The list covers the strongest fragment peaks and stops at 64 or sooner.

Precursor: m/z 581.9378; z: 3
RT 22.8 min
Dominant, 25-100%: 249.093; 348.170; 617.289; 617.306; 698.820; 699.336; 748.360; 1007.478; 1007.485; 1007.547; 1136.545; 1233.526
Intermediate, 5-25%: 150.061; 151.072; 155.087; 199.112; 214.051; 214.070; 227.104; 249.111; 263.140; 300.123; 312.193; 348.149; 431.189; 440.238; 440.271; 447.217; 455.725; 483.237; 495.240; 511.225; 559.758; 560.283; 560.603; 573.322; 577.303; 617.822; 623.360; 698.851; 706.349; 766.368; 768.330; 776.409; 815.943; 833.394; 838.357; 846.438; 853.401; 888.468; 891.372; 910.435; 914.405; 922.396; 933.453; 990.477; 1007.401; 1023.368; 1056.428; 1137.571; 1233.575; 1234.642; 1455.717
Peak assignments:
* 440.238 = y3
* 577.303 = y4
* 706.349 = y5
* 853.401 = y6
* 910.435 = y7
* 455.725 = y7^2
* 1007.478 = y8
* 1136.545 = y9
* 1233.575 = y10
* 617.289 = y10^2
* 698.820 = y11^2
* 748.360 = y12^2
* 249.093 = b2
* 348.149 = b3
* 511.225 = b4
* 891.372 = b8
* 560.283 = y4-NH3
* 447.217 = y7-NH3^2
* 990.477 = y8-NH3
* 495.240 = y8-H2O^2
* 559.758 = y9-H2O^2
* 560.603 = precursor-CH4SO^3
* 199.112 = int(PE-CO)
* 227.104 = int(PE)
* 263.140 = int(VY)
* 431.189 = int(EPGF)
Best hit: TM[+15.9949]VYPEPGFEHQHR, 0.99
Formula: C77H110N22O23S | Precursor mass error: +4.6 ppm | Backbone bonds with an ion: 10 of 13

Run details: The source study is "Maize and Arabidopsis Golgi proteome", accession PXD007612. Organisms in this study: Arabidopsis thaliana and Zea mays. Cleavage enzyme: trypsin. The data come from TripleTOF 5600.